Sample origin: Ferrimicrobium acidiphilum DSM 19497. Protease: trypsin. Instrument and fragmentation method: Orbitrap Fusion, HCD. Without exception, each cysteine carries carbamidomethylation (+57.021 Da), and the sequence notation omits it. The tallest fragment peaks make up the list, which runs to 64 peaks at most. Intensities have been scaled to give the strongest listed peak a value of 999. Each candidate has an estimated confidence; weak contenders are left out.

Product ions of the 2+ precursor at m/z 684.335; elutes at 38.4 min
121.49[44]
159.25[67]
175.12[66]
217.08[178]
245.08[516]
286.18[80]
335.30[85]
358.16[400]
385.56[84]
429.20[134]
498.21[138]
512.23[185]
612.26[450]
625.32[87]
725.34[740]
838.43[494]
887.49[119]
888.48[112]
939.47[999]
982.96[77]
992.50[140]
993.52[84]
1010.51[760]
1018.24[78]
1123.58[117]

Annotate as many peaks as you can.
y1+: 175.12
a2+: 217.08
b2+: 245.08
int. LAT: 286.18
b3+: 358.16
b4+: 429.20
y3+: 498.21
b5-H2O+: 512.23
y4+: 612.26
b6-H2O+: 625.32
y5+: 725.34
y6+: 838.43
y7+: 939.47
y8-H2O+: 992.50
y8+: 1010.51

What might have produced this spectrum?
DELATLLNYCR
Assignment confidence: confident, 99%
Alternative assignments: none close